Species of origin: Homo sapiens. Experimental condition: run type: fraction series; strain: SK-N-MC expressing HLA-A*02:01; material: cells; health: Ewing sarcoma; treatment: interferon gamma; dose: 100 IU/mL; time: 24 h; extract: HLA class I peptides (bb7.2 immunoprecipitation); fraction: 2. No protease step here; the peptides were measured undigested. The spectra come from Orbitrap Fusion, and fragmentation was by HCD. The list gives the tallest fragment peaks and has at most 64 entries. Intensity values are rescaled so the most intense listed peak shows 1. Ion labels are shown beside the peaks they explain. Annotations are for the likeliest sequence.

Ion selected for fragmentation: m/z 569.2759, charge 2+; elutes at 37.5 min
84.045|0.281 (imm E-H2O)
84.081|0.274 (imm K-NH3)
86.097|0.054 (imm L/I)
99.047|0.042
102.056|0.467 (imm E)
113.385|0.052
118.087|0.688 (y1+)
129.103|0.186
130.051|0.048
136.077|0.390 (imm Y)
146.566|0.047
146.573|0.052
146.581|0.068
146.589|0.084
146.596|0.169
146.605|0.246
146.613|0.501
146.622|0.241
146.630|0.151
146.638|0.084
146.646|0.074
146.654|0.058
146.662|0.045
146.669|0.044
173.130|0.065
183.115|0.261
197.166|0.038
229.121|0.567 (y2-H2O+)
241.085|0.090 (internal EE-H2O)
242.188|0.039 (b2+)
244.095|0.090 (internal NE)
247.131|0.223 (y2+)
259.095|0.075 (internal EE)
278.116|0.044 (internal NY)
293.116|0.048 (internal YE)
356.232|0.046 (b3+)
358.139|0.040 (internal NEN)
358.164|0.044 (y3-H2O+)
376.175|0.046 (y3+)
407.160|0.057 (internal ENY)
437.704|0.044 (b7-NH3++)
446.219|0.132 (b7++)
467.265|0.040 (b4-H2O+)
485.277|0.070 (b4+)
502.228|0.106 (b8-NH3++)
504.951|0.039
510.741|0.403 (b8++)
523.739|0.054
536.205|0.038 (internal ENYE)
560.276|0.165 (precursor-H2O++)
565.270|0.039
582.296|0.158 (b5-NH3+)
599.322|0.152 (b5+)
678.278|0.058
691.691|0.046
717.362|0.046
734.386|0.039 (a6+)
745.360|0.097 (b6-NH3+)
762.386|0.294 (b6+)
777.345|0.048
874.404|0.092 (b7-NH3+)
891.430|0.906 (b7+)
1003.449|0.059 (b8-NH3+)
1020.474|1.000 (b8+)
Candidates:
1) KLNENYEEV (confidence 99%)
Theoretical neutral mass: 1136.5350 Da
Precursor mass error: +2.0 ppm
Explained intensity: 72%
Bonds covered: 7 of 8
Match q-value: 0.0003
Taxon: Homo sapiens
Measured neutral mass: 1136.537 Da
Order taken from the database: K1-L2